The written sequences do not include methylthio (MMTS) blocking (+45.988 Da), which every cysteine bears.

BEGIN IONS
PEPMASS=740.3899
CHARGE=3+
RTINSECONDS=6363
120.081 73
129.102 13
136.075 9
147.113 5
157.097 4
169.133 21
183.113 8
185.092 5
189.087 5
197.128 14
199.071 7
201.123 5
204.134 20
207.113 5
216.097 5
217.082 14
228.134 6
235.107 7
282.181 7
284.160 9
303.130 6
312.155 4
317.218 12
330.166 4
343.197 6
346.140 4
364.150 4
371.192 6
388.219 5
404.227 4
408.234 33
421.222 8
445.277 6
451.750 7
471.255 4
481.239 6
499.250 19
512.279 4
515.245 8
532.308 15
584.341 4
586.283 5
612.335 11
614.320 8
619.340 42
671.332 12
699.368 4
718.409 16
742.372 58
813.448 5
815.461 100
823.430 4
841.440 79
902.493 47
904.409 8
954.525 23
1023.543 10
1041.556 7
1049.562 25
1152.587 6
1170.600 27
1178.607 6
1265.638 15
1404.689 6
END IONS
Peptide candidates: {"KDVGDVGAVLSEFSPVSSQIGK": "high, 99%"}
Error: -0.1 ppm
Share of listed intensity explained: 93%
Measured neutral mass: 2218.148 Da
Order not shown by the fragments: K1-V3, G4-D5, V6-G7
Labelled peaks: y8 = 815.461; b9 = 841.440; immonium F = 120.081; b8 = 742.372; y9 = 902.493; y6 = 619.340; y8++ = 408.234; b12 = 1170.600; y10 = 1049.562; b10 = 954.525; PV-CO internal = 169.133; y2 = 204.134; PVSSQ internal = 499.250; y7 = 718.409; y12 = 1265.638; y5 = 532.308; SE internal = 217.082; PV internal = 197.128; y1-H2O = 129.102; b7 = 671.332; y3 = 317.218; PVSSQI internal = 612.335; b11-H2O = 1023.543; SPV internal = 284.160; b5 = 515.245; b9++ = 421.222; LS-H2O internal = 183.113; SE-H2O internal = 199.071; y9++ = 451.750; b11 = 1041.556; FS internal = 235.107; VGA internal = 228.134; b3 = 343.197; VGDV internal = 371.192; y4 = 445.277; SSQ internal = 303.130; y11 = 1178.607; b12-H2O = 1152.587; b14 = 1404.689; LS internal = 201.123; SE-CO internal = 189.087; y1 = 147.113; a9 = 813.448; SQ internal = 216.097; SP internal = 185.092; FS-CO internal = 207.113; b9-H2O = 823.430; LSE-H2O internal = 312.155; b11-H2O++ = 512.279; SEF internal = 364.150; SEF-H2O internal = 346.140; LSE internal = 330.166; VG internal = 157.097

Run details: Species of origin: Marchantia polymorpha. Digestion of the proteins employed trypsin. Instrument: Orbitrap Exploris 480, HCD.